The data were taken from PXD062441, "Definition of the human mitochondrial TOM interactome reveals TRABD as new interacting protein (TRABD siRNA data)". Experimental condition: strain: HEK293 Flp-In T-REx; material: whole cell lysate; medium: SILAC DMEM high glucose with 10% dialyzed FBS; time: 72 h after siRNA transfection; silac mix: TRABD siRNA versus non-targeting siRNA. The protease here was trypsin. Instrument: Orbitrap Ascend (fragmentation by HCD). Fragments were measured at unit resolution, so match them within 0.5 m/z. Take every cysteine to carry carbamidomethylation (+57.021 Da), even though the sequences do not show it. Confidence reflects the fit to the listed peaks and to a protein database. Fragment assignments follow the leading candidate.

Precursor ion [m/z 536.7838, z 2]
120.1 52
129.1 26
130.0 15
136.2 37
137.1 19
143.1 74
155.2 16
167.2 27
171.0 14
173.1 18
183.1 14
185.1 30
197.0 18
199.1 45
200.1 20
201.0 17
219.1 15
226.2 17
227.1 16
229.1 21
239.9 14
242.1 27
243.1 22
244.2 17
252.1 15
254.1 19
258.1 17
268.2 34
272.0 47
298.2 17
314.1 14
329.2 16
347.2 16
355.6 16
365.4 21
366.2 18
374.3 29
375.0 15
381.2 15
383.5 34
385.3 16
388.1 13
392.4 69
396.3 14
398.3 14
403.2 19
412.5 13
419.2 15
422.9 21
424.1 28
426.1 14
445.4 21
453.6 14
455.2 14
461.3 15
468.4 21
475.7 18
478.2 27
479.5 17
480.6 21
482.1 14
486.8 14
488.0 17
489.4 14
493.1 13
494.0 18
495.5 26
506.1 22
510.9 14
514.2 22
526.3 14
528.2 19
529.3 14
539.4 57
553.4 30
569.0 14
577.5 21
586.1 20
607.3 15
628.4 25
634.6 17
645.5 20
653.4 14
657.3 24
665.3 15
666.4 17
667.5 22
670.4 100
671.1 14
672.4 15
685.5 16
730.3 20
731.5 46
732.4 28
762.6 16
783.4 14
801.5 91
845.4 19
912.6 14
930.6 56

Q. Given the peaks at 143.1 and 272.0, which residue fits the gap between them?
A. The interval measures 128.9 and matches glutamate (E), residue mass 129.0.

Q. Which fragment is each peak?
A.
155.2  y1
268.2  y2
381.2  y3
468.4  y4
539.4  y5
670.4  y6
801.5  y7
930.6  y8
143.1  b2
272.0  b3
403.2  b4
653.4  y6-NH3
254.1  b3-H2O

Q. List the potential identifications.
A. AAEMMASLLK[+8.0142]
Reliability: 99%